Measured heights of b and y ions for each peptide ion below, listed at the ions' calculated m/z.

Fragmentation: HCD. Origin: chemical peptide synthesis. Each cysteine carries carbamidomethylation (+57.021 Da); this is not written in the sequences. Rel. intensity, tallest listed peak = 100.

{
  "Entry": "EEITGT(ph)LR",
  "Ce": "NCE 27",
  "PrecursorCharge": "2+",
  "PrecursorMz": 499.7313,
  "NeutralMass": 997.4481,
  "peakList": [[175.119, 34, "y1"], [259.092, 43, "b2"], [288.203, 25, "y2"], [314.147, 13, "y5 2+"], [370.689, 13, "y6 2+"], [372.177, 4, "b3"], [473.224, 2, "b4"], [526.238, 47, "y4"], [627.286, 100, "y5"], [740.370, 39, "y6"]]
}

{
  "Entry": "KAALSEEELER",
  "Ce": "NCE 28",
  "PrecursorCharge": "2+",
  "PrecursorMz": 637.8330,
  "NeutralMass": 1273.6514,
  "peakList": [[175.119, 18, "y1"], [200.139, 18, "b2"], [271.176, 13, "b3"], [304.162, 4, "y2"], [384.261, 22, "b4"], [417.246, 11, "y3"], [471.293, 4, "b5"], [502.748, 3, "y8 2+"], [546.288, 9, "y4"], [600.335, 6, "b6"], [675.331, 19, "y5"], [729.378, 3, "b7"], [804.373, 18, "y6"], [858.420, 6, "b8"], [891.405, 100, "y7"], [971.504, 4, "b9"], [1004.490, 42, "y8"], [1075.527, 82, "y9"], [1100.547, 4, "b10"], [1146.564, 69, "y10"]]
}